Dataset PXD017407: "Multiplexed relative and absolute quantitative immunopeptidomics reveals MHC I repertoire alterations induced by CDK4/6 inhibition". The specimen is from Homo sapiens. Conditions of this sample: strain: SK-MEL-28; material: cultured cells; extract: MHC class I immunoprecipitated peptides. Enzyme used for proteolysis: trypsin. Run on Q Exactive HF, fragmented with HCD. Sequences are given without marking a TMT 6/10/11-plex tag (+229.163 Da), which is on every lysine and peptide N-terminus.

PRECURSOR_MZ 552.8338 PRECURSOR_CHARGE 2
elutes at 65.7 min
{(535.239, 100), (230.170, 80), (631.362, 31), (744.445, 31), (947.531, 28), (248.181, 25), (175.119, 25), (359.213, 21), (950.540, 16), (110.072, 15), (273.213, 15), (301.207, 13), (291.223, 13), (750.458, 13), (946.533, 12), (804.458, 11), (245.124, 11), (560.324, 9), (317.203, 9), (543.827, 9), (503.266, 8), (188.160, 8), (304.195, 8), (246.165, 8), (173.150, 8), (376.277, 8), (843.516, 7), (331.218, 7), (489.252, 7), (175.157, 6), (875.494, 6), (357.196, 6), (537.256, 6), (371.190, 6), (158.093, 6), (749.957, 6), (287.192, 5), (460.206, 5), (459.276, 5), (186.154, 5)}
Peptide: ASATALVSR
Confidence: secure, 99%
Modified residues: only the fixed ones
Elemental formula: C44[13C]4H86N13[15N]O15
Calculated monoisotopic mass: 1103.6502 Da
Share of listed intensity explained: 44%
Cleavages seen: 8 of 8
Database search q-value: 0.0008
Protein: Transcriptional repressor p66-alpha (GATAD2A, Q86YP4)
Protein positions: 555-563
Order not fixed by the main ion series: none
Peak annotations:
158.093,y1-NH3+
175.119,y1+
230.170,tag ion
245.124,y2-NH3+
273.213,a1+
301.207,b1+
359.213,y7++
459.276,b3+
543.827,precursor-H2O++
560.324,b4+
631.362,b5+
744.445,b6+
804.458,y8+
843.516,b7+